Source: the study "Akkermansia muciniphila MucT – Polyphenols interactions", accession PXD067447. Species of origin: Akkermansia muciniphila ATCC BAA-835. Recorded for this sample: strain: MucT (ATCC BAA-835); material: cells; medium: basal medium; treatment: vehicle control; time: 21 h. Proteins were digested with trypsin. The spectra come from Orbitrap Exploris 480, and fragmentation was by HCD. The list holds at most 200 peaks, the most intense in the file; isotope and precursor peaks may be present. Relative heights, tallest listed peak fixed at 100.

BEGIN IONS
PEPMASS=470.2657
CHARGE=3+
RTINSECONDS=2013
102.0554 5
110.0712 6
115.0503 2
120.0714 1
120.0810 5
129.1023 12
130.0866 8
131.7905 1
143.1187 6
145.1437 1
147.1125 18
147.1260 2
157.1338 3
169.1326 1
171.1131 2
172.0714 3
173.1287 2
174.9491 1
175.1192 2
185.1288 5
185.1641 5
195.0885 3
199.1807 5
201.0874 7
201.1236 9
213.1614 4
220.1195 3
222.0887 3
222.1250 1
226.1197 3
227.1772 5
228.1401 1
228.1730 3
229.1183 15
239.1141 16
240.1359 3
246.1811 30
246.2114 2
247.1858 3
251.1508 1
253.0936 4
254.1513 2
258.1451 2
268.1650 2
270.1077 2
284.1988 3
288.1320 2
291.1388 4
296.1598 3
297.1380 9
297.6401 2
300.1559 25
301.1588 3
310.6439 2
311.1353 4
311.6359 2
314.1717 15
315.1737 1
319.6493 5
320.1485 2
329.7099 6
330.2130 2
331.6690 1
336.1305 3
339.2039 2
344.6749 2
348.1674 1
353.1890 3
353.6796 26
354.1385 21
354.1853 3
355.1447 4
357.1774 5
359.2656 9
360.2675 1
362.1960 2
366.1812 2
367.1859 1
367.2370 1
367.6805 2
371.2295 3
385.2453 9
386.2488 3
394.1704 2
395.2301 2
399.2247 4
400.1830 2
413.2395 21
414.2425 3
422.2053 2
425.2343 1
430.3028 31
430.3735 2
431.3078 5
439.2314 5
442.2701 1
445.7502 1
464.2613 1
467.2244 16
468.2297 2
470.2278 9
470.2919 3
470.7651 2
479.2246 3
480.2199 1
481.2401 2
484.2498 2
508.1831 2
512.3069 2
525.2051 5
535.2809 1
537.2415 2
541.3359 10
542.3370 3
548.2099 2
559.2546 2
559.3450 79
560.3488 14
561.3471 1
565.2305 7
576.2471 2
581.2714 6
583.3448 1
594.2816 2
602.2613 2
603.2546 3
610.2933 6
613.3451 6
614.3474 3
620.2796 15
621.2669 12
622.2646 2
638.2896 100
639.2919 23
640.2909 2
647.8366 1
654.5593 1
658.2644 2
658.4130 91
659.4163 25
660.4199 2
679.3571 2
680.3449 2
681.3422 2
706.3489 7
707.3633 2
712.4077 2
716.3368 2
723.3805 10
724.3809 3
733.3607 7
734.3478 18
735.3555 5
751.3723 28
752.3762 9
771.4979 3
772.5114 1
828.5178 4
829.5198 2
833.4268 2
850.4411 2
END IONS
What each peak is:
102.0554,imm(E)
110.0712,imm(H)
129.1023,y1-H2O
130.0866,y1-NH3
143.1187,internal GL-CO
147.1125,y1
157.1338,internal AI-CO
171.1131,internal GL
172.0714,internal NG
185.1288,internal AI
185.1641,internal LV-CO
201.0874,internal EA
201.1236,internal DI-CO
213.1614,internal LV
229.1183,internal DI
239.1141,b2
246.1811,y2
247.1858,y2 isotope
253.0936,internal HD
284.1988,internal AIV
291.1388,b5++
296.1598,internal EAI-H2O
300.1559,internal VEA
301.1588,internal VEA isotope
310.6439,b6-H2O++
311.1353,b6-NH3++
311.6359,b6-NH3++ isotope
314.1717,internal EAI
315.1737,internal EAI isotope
319.6493,b6++
320.1485,b6++ isotope
329.7099,y6++
330.2130,y6++ isotope
336.1305,b3-H2O
354.1385,b3
355.1447,b3 isotope
359.2656,y3
360.2675,y3 isotope
367.6805,b7-NH3++
399.2247,internal GLVE
400.1830,internal DING
413.2395,internal LVEA
414.2425,internal LVEA isotope
430.3028,y4
431.3078,y4 isotope
439.2314,a4
464.2613,parent-H2O+++
467.2244,b4
468.2297,b4 isotope
480.2199,internal HDIN
481.2401,b9-H2O++
541.3359,y5-H2O
542.3370,y5-H2O isotope
559.3450,y5
560.3488,y5 isotope
561.3471,y5 2nd isotope
581.2714,b5
610.2933,a6
620.2796,b6-H2O
621.2669,b6-NH3
622.2646,b6-NH3 isotope
638.2896,b6
639.2919,b6 isotope
640.2909,b6 2nd isotope
658.4130,y6
659.4163,y6 isotope
660.4199,y6 2nd isotope
723.3805,a7
724.3809,a7 isotope
733.3607,b7-H2O
734.3478,b7-NH3
735.3555,b7-NH3 isotope
751.3723,b7
752.3762,b7 isotope
771.4979,y7
828.5178,y8
829.5198,y8 isotope
850.4411,b8
Putative IDs:
1. THDINGLVEAIVK: very strong
PTMs: none; Chemical formula: C62H105N17O20; Theoretical neutral mass: 1407.7722 Da; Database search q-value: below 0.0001; Source protein: uroporphyrinogen-III C-methyltransferase (Amuc_0896, B2UQJ4); Order not fixed by the main ion series: T1-H2